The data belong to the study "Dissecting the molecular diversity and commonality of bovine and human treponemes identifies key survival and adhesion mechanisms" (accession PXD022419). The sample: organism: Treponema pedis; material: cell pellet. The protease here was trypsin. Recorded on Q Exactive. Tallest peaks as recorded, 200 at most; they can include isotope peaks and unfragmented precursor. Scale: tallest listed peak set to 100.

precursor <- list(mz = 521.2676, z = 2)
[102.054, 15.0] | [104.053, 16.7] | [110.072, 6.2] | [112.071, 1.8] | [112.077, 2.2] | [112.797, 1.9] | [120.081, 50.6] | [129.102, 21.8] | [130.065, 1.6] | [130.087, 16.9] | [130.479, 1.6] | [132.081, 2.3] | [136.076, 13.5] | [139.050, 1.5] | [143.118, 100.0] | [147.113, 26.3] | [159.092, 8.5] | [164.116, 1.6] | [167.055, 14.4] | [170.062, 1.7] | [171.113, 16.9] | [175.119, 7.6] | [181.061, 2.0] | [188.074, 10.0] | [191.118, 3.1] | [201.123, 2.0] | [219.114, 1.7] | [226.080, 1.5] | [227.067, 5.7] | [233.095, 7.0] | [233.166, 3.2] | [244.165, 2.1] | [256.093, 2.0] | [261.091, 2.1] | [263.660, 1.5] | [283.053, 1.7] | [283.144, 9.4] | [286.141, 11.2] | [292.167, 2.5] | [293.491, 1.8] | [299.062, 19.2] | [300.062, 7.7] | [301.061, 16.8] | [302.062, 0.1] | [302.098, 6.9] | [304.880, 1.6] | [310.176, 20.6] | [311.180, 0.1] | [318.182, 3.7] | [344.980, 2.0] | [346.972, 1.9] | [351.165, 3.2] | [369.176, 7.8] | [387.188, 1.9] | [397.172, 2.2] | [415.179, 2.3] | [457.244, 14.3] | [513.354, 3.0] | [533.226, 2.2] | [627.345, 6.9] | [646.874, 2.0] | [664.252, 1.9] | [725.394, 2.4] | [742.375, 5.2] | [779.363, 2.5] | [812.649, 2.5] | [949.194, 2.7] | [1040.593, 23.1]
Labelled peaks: 147.113 = y1, 310.176 = y2, 457.244 = y3, 627.345 = y5, 742.375 = y6, 171.113 = b2, 415.179 = b4, 129.102 = y1-H2O, 130.087 = y1-NH3, 292.167 = y2-H2O, 397.172 = b4-H2O, 143.118 = a2, 387.188 = a4, 286.141 = internal DGI, 302.098 = internal EDG, 318.182 = internal GIF, 102.054 = E immonium, 120.081 = F immonium, 136.076 = Y immonium, 311.180 = y2 M+1
What it could be:
#1 GLEDGIFYK: 99%
Molecular formula: C49H72N10O15
Monoisotopic mass: 1040.5179 Da
Share of listed intensity explained: 60%
Backbone bonds with an ion: 6 of 8
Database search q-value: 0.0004
Protein match: Arginine--tRNA ligase (argS, S6A824)
Position in protein: 286-294